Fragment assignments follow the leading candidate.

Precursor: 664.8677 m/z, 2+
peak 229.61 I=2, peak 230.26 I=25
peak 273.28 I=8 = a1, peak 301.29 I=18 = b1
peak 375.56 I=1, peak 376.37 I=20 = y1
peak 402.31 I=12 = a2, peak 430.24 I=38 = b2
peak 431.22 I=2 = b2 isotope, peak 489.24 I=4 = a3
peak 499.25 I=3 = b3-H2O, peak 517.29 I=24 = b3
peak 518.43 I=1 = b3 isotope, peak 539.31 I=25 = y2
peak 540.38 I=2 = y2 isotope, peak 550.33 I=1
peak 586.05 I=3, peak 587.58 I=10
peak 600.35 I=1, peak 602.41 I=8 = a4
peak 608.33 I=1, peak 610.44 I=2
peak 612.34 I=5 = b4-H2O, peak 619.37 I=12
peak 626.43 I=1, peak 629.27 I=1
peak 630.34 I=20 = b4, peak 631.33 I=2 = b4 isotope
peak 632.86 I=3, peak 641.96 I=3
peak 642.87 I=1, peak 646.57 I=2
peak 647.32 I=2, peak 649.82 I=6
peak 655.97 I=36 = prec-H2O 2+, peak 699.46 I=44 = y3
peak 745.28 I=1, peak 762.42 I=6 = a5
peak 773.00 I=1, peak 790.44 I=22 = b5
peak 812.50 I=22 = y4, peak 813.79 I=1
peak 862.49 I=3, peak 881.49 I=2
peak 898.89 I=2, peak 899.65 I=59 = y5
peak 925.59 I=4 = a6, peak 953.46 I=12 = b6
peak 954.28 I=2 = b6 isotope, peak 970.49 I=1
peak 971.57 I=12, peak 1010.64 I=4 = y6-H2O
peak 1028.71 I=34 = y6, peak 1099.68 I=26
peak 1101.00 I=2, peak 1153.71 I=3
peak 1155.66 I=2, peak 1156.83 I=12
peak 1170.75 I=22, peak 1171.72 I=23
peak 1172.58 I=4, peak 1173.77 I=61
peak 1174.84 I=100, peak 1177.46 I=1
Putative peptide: [TMT6plex]-AESLC[Carbamidomethyl]YK[TMT6plex]
ID confidence: secure
Monoisotopic mass: 1327.7212 Da; Precursor error: -0.2 ppm; Share of listed intensity explained: 55%; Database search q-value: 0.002; Neutral mass: 1327.721 Da; Order not fixed by the main ion series: none

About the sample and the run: Taxonomy: Paratrimastix pyriformis. The sample: material: cells; tmt channels: differential centrifugation subcellular fractions (LOPIT). Digest: trypsin. The instrument in this experiment was Orbitrap Fusion; ions were fragmented by CID. Expect fragment mass errors of up to 0.5 m/z.